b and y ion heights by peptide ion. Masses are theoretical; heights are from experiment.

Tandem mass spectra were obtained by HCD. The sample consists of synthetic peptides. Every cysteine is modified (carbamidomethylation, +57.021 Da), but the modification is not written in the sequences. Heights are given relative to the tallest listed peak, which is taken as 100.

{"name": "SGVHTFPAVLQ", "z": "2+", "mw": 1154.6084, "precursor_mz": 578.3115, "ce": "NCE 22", "mz": [147.076,260.160,359.229,381.188,399.201,448.735,482.236,505.277,527.319,629.304,797.394,896.462,1009.547], "height": [72,59,4,1,2,16,2,13,5,13,15,100,89], "ion": ["y1","y2","y3","b4","b8^2","b9^2","b5","b10^2","y5","b6","b8","b9","b10"]}

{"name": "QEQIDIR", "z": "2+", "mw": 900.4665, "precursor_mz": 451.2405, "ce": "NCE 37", "mz": [175.119,258.108,288.203,403.230,516.314,644.373,773.415], "height": [23,5,100,19,6,11,4], "ion": ["y1","b2","y2","y3","y4","y5","y6"]}

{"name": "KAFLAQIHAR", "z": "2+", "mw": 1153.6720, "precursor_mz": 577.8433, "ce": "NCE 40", "mz": [175.119,200.139,246.156,347.208,348.201,383.215,404.743,460.292,496.299,624.358,659.388,695.395,808.479,955.547,1026.584], "height": [100,14,9,4,2,13,1,2,12,17,2,52,35,35,33], "ion": ["y1","b2","y2","b3","y6^2","y3","y7^2","b4","y4","y5","b6","y6","y7","y8","y9"]}